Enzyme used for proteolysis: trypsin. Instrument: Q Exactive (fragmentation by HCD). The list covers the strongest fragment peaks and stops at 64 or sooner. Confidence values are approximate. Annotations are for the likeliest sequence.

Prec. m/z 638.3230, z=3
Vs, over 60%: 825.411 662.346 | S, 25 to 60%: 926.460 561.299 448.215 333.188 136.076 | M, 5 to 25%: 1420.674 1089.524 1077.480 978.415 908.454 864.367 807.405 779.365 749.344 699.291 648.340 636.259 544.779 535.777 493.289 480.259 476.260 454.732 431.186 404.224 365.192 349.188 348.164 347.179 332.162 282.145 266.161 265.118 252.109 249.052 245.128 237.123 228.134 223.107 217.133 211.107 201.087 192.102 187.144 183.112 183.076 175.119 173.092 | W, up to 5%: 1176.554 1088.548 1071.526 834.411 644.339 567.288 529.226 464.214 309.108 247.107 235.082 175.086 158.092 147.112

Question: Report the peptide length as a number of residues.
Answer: It has 16 residues.

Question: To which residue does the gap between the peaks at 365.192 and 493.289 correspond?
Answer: Difference 128.097, in line with lysine (K) (residue mass 128.095).

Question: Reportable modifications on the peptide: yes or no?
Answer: Nope.

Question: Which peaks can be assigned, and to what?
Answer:
mz,ion
175.119,y1
333.188,y3
448.215,y4
561.299,y5
662.346,y6
825.411,y7
926.460,y8
1089.524,y9
1176.554,y10
1420.674,y12
228.134,b2
365.192,b3
493.289,b4
1088.548,b9
544.779,b9++
834.411,b14++
158.092,y1-NH3
431.186,y4-NH3
644.339,y6-H2O
908.454,y8-H2O
454.732,y8-H2O++
211.107,b2-NH3
347.179,b3-H2O
348.164,b3-NH3
476.260,b4-NH3
1071.526,b9-NH3
535.777,b9-H2O++
217.133,int. PF-CO
237.123,int. YT-CO
245.128,int. PF
247.107,int. YT-H2O
252.109,int. NH
265.118,int. YT
266.161,int. HK
332.162,int. PFS
529.226,int. YTYT
136.076,immonium Y

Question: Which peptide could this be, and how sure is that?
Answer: {"LNHKPFSYTYTIDSAR": "99%"}

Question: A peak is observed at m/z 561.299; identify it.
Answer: The ion at m/z 561.299 is y5, corresponding to the last 5 residues (IDSAR), charge 1+.

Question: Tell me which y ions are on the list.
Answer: y1, y3, y4, y5, y6, y7, y8, y9, y10 and y12.

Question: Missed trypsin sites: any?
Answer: No missed cleavages.